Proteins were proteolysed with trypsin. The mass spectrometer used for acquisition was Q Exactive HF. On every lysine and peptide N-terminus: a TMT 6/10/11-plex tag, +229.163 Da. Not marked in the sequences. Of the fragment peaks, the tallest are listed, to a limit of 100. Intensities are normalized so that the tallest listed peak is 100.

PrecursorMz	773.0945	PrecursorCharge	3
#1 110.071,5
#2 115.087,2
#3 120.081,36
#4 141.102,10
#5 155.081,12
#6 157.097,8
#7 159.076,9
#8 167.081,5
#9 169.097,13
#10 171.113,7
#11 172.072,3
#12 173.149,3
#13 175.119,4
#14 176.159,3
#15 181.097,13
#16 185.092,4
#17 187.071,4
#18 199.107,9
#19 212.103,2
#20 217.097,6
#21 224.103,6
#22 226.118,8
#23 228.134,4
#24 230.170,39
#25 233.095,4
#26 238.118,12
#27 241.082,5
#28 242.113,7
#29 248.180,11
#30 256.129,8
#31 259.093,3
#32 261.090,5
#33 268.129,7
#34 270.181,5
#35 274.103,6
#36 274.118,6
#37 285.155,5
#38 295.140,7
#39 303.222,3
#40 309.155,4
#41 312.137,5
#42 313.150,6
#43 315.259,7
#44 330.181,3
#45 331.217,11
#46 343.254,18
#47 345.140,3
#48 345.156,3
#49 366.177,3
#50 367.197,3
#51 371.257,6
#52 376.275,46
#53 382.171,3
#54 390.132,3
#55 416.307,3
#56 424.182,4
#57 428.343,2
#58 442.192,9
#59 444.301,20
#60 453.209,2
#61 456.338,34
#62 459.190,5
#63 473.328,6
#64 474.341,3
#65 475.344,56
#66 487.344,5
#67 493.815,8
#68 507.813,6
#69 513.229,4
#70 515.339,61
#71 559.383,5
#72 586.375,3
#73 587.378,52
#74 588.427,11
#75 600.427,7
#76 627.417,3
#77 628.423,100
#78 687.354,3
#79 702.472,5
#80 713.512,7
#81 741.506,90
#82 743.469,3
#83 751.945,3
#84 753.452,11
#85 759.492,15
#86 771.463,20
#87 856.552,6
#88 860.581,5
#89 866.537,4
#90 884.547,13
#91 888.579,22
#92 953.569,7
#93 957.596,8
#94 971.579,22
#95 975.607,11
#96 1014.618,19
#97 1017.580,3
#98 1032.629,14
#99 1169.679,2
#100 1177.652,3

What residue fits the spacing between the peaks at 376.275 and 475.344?
A gap of 99.069 fits valine (V), residue mass 99.068.

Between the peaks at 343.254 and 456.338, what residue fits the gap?
Gap of 113.084 observed, consistent with residue mass 113.084 for leucine or isoleucine (L/I).

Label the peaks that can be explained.
475.34 (y2) | 587.38 (b3) | 376.28 (y1) | 230.17 (whole tag) | 456.34 (b2) | 971.58 (b7) | 771.46 (b5) | 343.25 (b1) | 759.49 (y5) | 884.55 (b6) | 753.45 (b5-H2O) | 588.43 (y3) | 953.57 (b7-H2O) | 315.26 (a1) | 856.55 (a6) | 702.47 (y4) | 285.16 (int GNI) | 559.38 (a3) | 459.19 (int PTME) | 866.54 (b6-H2O) | 743.47 (a5) | 1017.58 (y7) | 390.13 (int MEE) | 1169.68 (b9) | 428.34 (a2)

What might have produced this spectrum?
ILMPSLSPTMEEGNIVK 0.99

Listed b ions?
b1, b2, b3, b5, b6, b7 and b9.